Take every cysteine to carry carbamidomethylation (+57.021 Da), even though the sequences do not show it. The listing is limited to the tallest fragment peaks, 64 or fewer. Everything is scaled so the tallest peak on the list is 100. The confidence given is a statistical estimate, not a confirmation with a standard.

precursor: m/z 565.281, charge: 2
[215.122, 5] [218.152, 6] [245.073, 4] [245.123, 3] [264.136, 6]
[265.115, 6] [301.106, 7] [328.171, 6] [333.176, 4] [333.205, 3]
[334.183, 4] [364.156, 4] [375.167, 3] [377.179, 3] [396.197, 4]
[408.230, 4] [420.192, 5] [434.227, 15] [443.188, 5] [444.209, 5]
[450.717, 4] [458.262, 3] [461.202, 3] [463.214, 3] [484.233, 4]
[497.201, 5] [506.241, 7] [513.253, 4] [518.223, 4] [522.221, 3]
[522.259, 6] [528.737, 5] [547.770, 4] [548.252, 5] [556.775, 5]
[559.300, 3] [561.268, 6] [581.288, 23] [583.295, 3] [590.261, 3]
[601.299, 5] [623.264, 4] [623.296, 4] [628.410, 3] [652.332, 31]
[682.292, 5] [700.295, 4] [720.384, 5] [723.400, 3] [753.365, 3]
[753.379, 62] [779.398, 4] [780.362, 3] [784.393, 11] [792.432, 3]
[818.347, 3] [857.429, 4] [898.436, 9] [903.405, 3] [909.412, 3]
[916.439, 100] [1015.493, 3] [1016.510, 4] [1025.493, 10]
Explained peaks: 916.439 = y8 | 753.379 = y7 | 652.332 = y6 | 581.288 = y5 | 434.227 = y4 | 898.436 = y8-H2O | 218.152 = y2 | 265.115 = internal YT | 556.775 = prec-NH3(2+) | 333.176 = y3 | 780.362 = b7-NH3 | 461.202 = b4-NH3 | 1015.493 = y9 | 377.179 = b3
Assignment: NVYTAFTDAK (0.99)
Intensity explained: 55% | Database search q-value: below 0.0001 | Observed mass: 1128.547 Da | Residues whose order the peaks leave open: A9-K10

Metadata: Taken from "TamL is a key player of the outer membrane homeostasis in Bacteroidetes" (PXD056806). Sample: Flavobacterium johnsoniae. The sample: medium: CYE medium. Proteins were cut into peptides with trypsin. What were the spectra measured on? timsTOF Pro.